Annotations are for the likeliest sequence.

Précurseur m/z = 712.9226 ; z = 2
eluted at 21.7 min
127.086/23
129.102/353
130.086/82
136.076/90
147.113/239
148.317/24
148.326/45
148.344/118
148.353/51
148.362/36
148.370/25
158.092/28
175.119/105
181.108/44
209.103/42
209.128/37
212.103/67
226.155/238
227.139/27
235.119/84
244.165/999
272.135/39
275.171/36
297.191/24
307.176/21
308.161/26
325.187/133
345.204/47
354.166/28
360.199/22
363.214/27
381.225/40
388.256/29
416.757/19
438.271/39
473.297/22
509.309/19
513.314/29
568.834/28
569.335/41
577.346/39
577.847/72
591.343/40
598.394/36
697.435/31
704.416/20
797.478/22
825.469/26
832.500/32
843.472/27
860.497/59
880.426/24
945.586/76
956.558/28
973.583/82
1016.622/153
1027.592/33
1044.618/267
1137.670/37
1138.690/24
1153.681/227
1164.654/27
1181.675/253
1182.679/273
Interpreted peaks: 129.102 [y1-18] | 130.086 [y1-17] | 136.076 [immonium Y] | 147.113 [y1] | 181.108 [internal AH-28] | 209.103 [internal AH] | 226.155 [y2-18] | 227.139 [y2-17] | 235.119 [internal HP] | 244.165 [y2] | 272.135 [internal DR] | 363.214 [y3-18] | 381.225 [y3] | 513.314 [b4] | 591.343 [b10^2] | 697.435 [b6] | 832.500 [a7] | 843.472 [b7-17] | 860.497 [b7] | 945.586 [a8] | 956.558 [b8-17] | 973.583 [b8] | 1016.622 [a9] | 1027.592 [b9-17] | 1044.618 [b9] | 1153.681 [a10] | 1164.654 [b10-17] | 1181.675 [b10] | 1182.679 [b10+i]
What it could be:
- KLDRLAYIAHPK: 99%
Formula: C66H109N19O16
Error: +0.5 ppm
Taxon: Homo sapiens

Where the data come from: The sample under study is from Homo sapiens. The protease used was trypsin. Spectra from Orbitrap Fusion Lumos, fragmentation method HCD.